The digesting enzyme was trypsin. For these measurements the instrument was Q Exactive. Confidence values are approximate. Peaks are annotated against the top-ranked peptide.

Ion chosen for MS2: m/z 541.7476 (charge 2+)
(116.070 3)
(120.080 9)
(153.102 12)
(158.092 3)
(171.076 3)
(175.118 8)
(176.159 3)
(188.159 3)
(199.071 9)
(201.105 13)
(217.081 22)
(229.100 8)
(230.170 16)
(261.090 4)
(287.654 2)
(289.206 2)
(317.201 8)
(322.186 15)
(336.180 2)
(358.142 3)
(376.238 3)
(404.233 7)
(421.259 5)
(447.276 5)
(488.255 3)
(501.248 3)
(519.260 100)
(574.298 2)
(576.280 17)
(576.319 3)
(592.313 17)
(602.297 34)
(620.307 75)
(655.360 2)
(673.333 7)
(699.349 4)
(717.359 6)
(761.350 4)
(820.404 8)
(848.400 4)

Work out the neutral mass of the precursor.
A neutral mass of 1081.481 Da follows from (m/z − 1.00728) × 2.

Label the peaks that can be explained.
int PM-CO 201.105
y_2-H2O 217.081
int PM 229.100
whole tag 230.170
int ME 261.090
a_1 289.206
b_1 317.201
int PME 358.142
a_2 376.238
b_2 404.233
b_3-H2O 501.248
b_3 519.260
a_4 592.313
b_4-H2O 602.297
b_4 620.307
b_5-H2O 699.349
b_5 717.359
a_6 820.404
b_6 848.400

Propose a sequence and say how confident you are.
  [TMT6plex]-SSDTPMES [high]

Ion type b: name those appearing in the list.
b1, b2, b3, b4, b5 and b6.

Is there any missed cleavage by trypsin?
Missed cleavages: none.

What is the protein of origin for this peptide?
Periodic tryptophan protein 1 homolog (PWP1, Q13610), residues 494 to 501.

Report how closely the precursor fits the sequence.
m/z (calc) = 541.7473; error = +0.6 ppm.